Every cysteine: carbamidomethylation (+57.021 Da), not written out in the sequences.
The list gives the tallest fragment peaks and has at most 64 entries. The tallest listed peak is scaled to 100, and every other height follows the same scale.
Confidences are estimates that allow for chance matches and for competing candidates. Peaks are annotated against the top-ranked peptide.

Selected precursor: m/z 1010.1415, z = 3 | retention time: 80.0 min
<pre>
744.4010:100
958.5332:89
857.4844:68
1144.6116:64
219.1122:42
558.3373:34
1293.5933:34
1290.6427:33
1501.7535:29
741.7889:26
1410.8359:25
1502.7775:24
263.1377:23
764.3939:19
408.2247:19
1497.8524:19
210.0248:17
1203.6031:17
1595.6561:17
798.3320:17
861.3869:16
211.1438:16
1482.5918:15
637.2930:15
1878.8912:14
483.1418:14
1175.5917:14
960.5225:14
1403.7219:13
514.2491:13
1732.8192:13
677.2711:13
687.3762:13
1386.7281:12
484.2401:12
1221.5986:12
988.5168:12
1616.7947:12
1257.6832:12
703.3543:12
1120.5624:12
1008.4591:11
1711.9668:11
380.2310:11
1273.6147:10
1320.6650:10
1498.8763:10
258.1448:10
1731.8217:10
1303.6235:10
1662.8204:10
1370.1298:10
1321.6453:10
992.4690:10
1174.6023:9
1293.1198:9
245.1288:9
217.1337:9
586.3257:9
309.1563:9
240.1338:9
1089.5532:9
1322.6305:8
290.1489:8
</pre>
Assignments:
219.1122: b2+
290.1489: b3+
309.1563: internal-PGPG
408.2247: internal-PGPGV
558.3373: y5+
687.3762: y6+
744.4010: y7+
857.4844: y8+
958.5332: y9+
1008.4591: y17++
1144.6116: y10+
1257.6832: y11+
1293.1198: y24++
1370.1298: y26++
1386.7281: y12+
1501.7535: y13+
1616.7947: y14+
1731.8217: y15+
1732.8192: y15+ M+1
1878.8912: y16+
Rank 1: AFAPGPGVGGDSHFDDDELWTLGEGQVVR
Confidence: confident
Modified residues: none; Monoisotopic mass: 3027.3999 Da; Precursor mass error: +0.9 ppm; Matched intensity: 48%; Bond coverage: 16 of 28; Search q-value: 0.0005

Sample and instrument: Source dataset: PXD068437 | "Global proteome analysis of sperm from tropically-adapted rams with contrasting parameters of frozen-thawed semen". The sample material stems from Ovis aries. Recorded for this sample: strain: hair sheep. Enzymatic digestion was performed using trypsin. The instrument was Q Exactive Plus.